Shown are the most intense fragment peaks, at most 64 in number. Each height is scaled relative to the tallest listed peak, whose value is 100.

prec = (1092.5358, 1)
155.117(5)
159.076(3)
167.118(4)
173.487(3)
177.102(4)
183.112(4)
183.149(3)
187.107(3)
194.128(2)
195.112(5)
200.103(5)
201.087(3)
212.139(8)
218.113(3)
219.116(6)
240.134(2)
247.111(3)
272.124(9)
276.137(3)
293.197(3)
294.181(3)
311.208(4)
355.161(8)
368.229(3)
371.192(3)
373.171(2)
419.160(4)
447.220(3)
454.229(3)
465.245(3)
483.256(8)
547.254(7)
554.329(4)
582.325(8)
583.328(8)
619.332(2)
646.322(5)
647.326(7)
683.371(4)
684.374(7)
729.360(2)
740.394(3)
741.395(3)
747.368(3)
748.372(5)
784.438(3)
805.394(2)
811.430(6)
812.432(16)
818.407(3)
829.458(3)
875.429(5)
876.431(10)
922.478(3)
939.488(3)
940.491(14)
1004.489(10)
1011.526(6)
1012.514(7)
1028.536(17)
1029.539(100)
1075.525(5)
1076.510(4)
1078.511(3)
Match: KM(ox)VGDVTGAQA, 0.90
Modified residues: oxidation on M2 | Calculated mass: 1091.5281 Da | Share of listed intensity explained: 24% | Cleavages seen: 5 of 10 | Residues the ladder does not order: K1-M2, V3-D5, G8-A9, Q10-A11
Annotated peaks: 1028.536 is parent-CH4SO+, 582.325 is b6-CH4SO+, 483.256 is b5-CH4SO+, 212.139 is b2-CH4SO+, 547.254 is b5+, 811.430 is b9-CH4SO+, 646.322 is b6+, 875.429 is b9+, 200.103 is y2-H2O+, 683.371 is b7-CH4SO+, 311.208 is b3-CH4SO+, 939.488 is b10-CH4SO+, 747.368 is b7+, 276.137 is b2+, 218.113 is y2+, 368.229 is b4-CH4SO+, 740.394 is b8-CH4SO+, 447.220 is y5+, 729.360 is b7-H2O+

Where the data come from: The sample comes from Homo sapiens. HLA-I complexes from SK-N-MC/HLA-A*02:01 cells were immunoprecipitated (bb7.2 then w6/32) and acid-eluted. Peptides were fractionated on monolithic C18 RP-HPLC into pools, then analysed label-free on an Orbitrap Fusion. Experimental condition: run type: fraction series; strain: SK-N-MC expressing HLA-A*02:01; material: cells; health: Ewing sarcoma; treatment: interferon gamma; dose: 100 IU/mL; time: 24 h; extract: HLA class I peptides (bb7.2 immunoprecipitation); fraction: 10. These are peptides measured without any protease digest. Acquisition: HCD on Orbitrap Fusion.